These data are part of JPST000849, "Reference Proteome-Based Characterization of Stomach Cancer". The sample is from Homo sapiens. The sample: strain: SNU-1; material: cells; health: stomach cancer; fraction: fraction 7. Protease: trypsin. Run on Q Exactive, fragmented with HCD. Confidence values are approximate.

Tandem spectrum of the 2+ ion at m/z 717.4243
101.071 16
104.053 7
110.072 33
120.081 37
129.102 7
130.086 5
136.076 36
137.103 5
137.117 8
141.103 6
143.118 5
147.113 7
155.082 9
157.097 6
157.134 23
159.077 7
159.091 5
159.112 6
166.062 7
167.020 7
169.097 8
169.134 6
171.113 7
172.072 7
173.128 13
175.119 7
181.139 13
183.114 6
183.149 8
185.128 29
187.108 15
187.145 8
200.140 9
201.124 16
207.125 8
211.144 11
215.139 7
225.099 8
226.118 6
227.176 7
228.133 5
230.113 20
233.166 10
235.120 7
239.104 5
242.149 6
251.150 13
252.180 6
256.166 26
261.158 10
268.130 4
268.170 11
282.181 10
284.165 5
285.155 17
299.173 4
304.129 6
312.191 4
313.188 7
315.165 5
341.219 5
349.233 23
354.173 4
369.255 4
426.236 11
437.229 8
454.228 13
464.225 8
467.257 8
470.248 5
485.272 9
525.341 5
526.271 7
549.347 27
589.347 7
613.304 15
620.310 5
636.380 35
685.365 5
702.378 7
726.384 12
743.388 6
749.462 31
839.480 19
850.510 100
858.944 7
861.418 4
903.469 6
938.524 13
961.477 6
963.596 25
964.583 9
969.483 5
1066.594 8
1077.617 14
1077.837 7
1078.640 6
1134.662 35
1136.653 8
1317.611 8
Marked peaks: 159.112 -> a2, 169.097 -> b2-H2O, 181.139 -> y1, 187.108 -> b2, 268.170 -> y2, 282.181 -> b3-H2O, 285.155 -> int. IGN, 454.228 -> b5-NH3, 549.347 -> y5, 636.380 -> y6, 749.462 -> y7, 850.510 -> y8, 963.596 -> y9, 1134.662 -> y11
Putative peptide: VSIGNITLSPAISR[Label:13C(6)]
Conf.: 0.99
Also possible: nothing close
PTMs: a heavy SILAC label on R14; Molecular formula: C56[13C]6H110N18O20; Calculated mass: 1432.8345 Da; Precursor mass error: -0.3 ppm; Matched intensity: 30%; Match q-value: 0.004; Source protein: F-BAR domain only protein 2 (FCHO2, Q0JRZ9); Location: 379-392; Protein's organism: Homo sapiens